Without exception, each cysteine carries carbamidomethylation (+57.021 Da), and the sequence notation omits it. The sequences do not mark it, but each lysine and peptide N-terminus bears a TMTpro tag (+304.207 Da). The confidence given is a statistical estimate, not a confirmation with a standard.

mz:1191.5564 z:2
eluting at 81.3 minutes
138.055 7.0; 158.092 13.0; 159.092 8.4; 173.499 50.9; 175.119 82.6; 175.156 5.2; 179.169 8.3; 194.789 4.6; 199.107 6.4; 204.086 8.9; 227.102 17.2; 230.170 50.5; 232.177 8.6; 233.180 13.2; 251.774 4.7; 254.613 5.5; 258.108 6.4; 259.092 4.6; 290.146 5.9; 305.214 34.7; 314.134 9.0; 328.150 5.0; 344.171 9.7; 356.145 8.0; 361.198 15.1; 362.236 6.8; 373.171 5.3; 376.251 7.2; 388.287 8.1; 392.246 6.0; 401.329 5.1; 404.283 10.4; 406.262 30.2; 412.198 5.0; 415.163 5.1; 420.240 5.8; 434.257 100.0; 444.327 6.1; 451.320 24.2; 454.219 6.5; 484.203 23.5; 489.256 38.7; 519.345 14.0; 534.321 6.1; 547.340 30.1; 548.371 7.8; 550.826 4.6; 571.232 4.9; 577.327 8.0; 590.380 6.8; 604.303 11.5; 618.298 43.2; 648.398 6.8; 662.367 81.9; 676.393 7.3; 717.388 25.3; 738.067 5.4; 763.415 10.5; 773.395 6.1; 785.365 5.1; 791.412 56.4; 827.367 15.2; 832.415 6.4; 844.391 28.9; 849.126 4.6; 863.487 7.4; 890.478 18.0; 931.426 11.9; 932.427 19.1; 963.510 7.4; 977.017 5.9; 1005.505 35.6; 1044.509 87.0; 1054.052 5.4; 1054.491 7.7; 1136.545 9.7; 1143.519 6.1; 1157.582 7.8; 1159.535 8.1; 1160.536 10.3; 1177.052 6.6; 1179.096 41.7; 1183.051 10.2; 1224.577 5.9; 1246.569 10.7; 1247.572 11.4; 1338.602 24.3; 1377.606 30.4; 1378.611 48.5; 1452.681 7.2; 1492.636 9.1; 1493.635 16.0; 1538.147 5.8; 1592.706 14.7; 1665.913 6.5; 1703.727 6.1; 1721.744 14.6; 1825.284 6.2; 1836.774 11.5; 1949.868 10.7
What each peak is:
* 175.119 = y1
* 361.198 = y2
* 489.256 = y3
* 618.298 = y4
* 844.391 = y6
* 931.426 = y7
* 1044.509 = y8
* 1159.535 = y9
* 1246.569 = y10
* 1377.606 = y11
* 1492.636 = y12
* 434.257 = b1
* 547.340 = b2
* 662.367 = b3
* 791.412 = b4
* 890.478 = b5
* 1005.505 = b6
* 1136.545 = b7
* 1338.602 = b9
* 158.092 = y1-NH3
* 344.171 = y2-NH3
* 827.367 = y6-NH3
* 1703.727 = y14-NH3
* 773.395 = b4-H2O
* 406.262 = a1
* 519.345 = a2
* 763.415 = a4
* 1183.051 = p-NH3 2+
* 199.107 = internal-PE-CO
* 227.102 = internal-PE
* 258.108 = internal-EQ
* 259.092 = internal-EE
* 314.134 = internal-SPE
* 356.145 = internal-PEE
* 484.203 = internal-PEEQ
* 159.092 = Imm-W
* 305.214 = whole tag
* 1160.536 = y9 M+1
* 1247.572 = y10 M+1
* 1378.611 = y11 M+1
* 1493.635 = y12 M+1
Match: EIDEVDMSDLSPEEQWR - 99%
Modified residues: only the fixed ones | Formula: C95[13C]7H157N23[15N]2O38S | Precursor mass error: -1.5 ppm | Intensity explained: 64%

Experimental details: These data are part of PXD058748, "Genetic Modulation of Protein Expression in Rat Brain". The sample is from Rattus norvegicus. The sample: material: whole brain. The proteins underwent trypsin digestion. MS/MS on Orbitrap Fusion, fragmentation by HCD.